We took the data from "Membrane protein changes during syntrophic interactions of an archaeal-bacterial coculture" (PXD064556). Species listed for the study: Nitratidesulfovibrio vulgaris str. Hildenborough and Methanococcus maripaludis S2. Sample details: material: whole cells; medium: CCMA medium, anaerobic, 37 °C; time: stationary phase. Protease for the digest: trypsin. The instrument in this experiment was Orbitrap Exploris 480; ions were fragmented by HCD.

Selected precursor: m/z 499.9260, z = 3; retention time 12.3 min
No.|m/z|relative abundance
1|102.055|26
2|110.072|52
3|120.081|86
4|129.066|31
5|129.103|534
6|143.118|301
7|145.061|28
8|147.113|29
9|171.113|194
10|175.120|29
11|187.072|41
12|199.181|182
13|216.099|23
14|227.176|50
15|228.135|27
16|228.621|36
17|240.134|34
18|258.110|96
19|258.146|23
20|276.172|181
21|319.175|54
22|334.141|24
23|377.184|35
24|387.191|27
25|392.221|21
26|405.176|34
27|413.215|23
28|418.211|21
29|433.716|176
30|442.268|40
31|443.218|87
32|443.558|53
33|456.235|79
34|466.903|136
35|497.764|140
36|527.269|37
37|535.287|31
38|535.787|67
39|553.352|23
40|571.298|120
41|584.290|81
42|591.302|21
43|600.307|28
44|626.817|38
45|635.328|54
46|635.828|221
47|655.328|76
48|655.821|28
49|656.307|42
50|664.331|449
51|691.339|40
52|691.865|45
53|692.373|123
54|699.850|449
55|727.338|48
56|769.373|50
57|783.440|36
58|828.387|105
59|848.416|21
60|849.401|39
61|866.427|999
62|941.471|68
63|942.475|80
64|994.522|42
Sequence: VAGEFKPNAGAHSGR
Chance of being right: 0.99
Other candidates: -
Elemental formula: C64H100N22O20; Calculated mass: 1496.7484 Da; Explained intensity: 66%; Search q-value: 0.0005; Source protein: Sulfite reductase, dissimilatory-type subunit alpha (dsvA, P45574); Protein positions: 255-269; Species: Nitratidesulfovibrio vulgaris; Precursor neutral mass: 1496.756 Da; Termini: one end was not made by the enzyme; Order not shown by the fragments: S13-G14
Interpreted peaks:
102.055	immonium E
110.072	immonium H
120.081	immonium F
129.066	int AG
143.118	a2
145.061	int SG
171.113	b2
175.120	y1
187.072	int GE
228.135	b3
228.621	y4 2+
258.110	int AGE
276.172	int FK
319.175	y3
334.141	int GEF
405.176	int AGEF
413.215	b8-H2O 2+
433.716	y9 2+
456.235	y4
466.903	y14 3+
497.764	y10 2+
527.269	y5
571.298	y11 2+
584.290	y6
626.817	y12-H2O 2+
655.328	y7
655.821	y13-NH3 2+
664.331	y13 2+
691.339	y14-NH3 2+
699.850	y14 2+
769.373	y8
848.416	y9-H2O
849.401	y9-NH3
866.427	y9
994.522	y10